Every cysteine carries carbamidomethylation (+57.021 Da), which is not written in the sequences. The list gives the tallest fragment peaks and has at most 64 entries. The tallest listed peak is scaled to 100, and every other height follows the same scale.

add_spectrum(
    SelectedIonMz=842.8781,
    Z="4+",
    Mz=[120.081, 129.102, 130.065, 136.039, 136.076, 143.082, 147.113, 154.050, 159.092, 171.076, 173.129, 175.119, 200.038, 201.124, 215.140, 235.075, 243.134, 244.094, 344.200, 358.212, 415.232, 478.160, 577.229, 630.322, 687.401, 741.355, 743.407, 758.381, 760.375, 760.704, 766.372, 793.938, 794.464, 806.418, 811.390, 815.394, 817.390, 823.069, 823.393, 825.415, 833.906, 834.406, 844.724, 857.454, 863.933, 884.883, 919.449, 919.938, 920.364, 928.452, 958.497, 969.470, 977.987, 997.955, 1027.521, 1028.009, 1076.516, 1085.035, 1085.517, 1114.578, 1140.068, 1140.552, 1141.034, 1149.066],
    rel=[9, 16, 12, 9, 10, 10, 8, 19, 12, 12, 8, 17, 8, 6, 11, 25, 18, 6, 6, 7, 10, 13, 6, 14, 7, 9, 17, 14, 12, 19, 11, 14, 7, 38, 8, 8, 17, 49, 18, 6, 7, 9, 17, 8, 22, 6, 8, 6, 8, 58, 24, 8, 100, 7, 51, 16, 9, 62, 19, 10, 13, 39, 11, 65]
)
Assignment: IEFDNDADPTSESKEDQWM[+15.9949]GVTVQSQGPGGK (90%)
Modifications: oxidation on M19
Chemical formula: C141H214N38O56S
Intensity explained: 16%
Backbone bonds with an ion: 10 of 30
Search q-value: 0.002
Fragment annotation:
m/z 120.081: F immonium
m/z 129.102: y1-H2O
m/z 147.113: y1
m/z 159.092: W immonium
m/z 215.140: a2
m/z 243.134: b2
m/z 358.212: y4
m/z 415.232: y5
m/z 630.322: y7
m/z 741.355: y8-NH3
m/z 758.381: y8
m/z 857.454: y9
m/z 920.364: b8
m/z 958.497: y10
m/z 1114.578: y12

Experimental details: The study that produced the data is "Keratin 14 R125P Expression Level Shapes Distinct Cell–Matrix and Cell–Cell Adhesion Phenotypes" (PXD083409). Sample organism: Homo sapiens. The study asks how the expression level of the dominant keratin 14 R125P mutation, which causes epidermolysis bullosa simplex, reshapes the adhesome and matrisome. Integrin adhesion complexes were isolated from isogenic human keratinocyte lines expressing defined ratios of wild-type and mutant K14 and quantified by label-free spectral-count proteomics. Sample conditions: material: integrin adhesion complexes from keratinocytes; time: 72 h culture; extract: DTBP-crosslinked integrin adhesion complex isolation, in-gel trypsin digestion. Digestion: trypsin. The instrument used was Q Exactive HF.